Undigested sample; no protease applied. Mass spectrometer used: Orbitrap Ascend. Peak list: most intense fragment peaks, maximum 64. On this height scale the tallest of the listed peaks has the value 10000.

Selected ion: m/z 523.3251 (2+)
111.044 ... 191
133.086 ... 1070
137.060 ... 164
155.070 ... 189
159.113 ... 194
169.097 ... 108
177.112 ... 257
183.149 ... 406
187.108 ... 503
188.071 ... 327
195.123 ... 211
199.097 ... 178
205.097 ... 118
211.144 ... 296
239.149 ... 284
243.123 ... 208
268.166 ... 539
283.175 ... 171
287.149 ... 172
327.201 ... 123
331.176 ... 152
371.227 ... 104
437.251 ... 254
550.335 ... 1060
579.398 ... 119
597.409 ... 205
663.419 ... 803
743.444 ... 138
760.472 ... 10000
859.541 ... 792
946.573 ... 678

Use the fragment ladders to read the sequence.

With a charge of 2+, the precursor at m/z 523.3251 amounts to 1044.636 Da as a neutral molecule.

y series, read from the C-terminus, starting from water plus a proton (19.018):
y? 437.251: +418.233 = a gap, left open
y? 550.335: +113.084 = L/I
y? 663.419: +113.084 = L/I
y? 760.472: +97.053 = P
y? 859.541: +99.069 = V
y? 946.573: +87.032 = S
Taking the last y ion from MH+ leaves 99.07 = V

Combined: VSVPLL[418.233 Da]. These steps give only the mass of each gap. L is written for L/I.

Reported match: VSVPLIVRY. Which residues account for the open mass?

418.233 Da is VRY, whose residues add up to 418.233.
Total: 1044.633 Da calculated, 1044.636 Da from the precursor.

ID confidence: 99%
Matched peaks: 437.25 is y3 +VRY, 550.34 is y4 +I, 663.42 is y5 +L, 760.47 is y6 +P, 859.54 is y7 +V, 946.57 is y8 +S, 187.11 is b2 +VS, 743.44 is y6-NH3, 169.10 is b2-H2O, 268.17 is b3-H2O, 159.11 is a2, 183.15 is internal PL-CO, 211.14 is internal PL, 579.40 is internal PLIVR